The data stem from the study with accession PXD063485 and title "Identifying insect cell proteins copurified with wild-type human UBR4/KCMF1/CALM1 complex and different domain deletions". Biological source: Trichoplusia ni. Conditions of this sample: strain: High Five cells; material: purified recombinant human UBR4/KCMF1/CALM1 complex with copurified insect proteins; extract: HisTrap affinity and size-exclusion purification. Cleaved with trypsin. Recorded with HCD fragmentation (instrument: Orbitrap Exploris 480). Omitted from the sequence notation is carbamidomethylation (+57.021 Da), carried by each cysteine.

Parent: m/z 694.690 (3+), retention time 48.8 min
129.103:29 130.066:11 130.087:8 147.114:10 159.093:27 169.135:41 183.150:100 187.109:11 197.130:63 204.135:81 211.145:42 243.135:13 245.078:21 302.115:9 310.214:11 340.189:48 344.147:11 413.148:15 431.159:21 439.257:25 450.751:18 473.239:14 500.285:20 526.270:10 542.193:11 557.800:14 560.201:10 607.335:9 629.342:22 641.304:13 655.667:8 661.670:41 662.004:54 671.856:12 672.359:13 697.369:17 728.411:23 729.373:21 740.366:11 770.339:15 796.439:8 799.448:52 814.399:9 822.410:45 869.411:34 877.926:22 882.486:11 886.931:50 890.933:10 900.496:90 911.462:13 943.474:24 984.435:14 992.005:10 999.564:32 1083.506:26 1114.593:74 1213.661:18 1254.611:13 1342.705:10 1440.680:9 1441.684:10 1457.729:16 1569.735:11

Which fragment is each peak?
147.114 y1 | 204.135 y2 | 473.239 y5 | 629.342 y6 | 728.411 y7 | 799.448 y8 | 900.496 y9 | 450.751 y9(2+) | 999.564 y10 | 500.285 y10(2+) | 1114.593 y11 | 557.800 y11(2+) | 1213.661 y12 | 607.335 y12(2+) | 1342.705 y13 | 671.856 y13(2+) | 1457.729 y14 | 729.373 y14(2+) | 822.410 y15(2+) | 886.931 y16(2+) | 943.474 y17(2+) | 992.005 y18(2+) | 661.670 y18(3+) | 197.130 b2 | 310.214 b3 | 439.257 b4 | 740.366 b6 | 869.411 b7 | 1083.506 b9 | 129.103 y1-H2O | 130.087 y1-NH3 | 187.109 y2-NH3 | 882.486 y9-H2O | 877.926 y16-H2O(2+) | 169.135 a2 | 183.150 PI-CO internal | 211.145 PI internal | 243.135 IE internal | 245.078 DE internal | 302.115 WD internal | 340.189 PIE internal | 344.147 DEV internal | 413.148 EWD-H2O internal | 431.159 EWD internal | 526.270 PIEW internal | 560.201 EWDE internal | 770.339 PIEWDE internal | 159.093 W immonium | 662.004 y18(3+) M+1 | 672.359 y13(2+) M+1

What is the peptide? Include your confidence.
{"VPIEWDEVDVTAVRGPDGK": "very high, 99%"}